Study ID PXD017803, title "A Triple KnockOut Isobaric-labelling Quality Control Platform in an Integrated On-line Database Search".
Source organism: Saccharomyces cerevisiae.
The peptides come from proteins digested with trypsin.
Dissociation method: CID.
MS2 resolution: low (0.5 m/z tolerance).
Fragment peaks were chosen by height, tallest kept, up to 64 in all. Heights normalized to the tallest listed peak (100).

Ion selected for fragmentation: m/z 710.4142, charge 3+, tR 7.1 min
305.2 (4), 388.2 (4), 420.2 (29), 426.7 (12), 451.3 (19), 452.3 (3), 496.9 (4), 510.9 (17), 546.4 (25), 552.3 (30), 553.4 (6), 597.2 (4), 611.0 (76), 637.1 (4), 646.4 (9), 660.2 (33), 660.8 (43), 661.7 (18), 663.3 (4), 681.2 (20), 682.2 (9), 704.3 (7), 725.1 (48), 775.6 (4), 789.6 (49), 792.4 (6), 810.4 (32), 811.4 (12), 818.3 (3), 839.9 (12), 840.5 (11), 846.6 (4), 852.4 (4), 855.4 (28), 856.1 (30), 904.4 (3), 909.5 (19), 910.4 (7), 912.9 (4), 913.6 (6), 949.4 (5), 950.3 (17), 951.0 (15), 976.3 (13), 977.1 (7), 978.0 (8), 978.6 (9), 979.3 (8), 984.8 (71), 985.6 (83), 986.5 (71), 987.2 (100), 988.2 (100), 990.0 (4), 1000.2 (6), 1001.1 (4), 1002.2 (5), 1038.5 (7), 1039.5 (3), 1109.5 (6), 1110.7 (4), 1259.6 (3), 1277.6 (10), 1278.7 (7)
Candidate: [+304.2054]-DK[+304.2054]PAAEVEETK[+304.2054]
Conf.: 99%
PTMs: an iTRAQ 8-plex tag on the N-terminus, an iTRAQ 8-plex tag on K2 and an iTRAQ 8-plex tag on K11
Calculated monoisotopic mass: 2128.2144 Da
Mass error: +3.0 ppm
Share of listed intensity explained: 45%
Bonds covered: 9 of 10
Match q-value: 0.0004
Observed mass: 2128.221 Da
Stretches of unproven order: P3-A4
Annotation: b6^2 at 611.0; b9^2 at 789.6; b8^2 at 725.1; b7^2 at 660.8; y4 at 810.4; y2 at 552.3; b1 at 420.2; y10^2 at 855.4; b5^2 or y7-H2O^2 at 546.4; y3 at 681.2; y5 at 909.5; y1 at 451.3; b4^2 or y6-H2O^2 at 510.9; y4 iso1 at 811.4; b2^2 at 426.7; b10^2 at 839.9; y9 at 1277.6; y3 iso1 at 682.2; y9 iso1 at 1278.7; y5 iso1 at 910.4; y6 at 1038.5; y2 iso1 at 553.4; y4-H2O at 792.4; y7 at 1109.5; b2 at 852.4; y3-H2O at 663.3; y10-H2O^2 at 846.6; y9-H2O at 1259.6; y1 iso1 at 452.3; y6 iso1 at 1039.5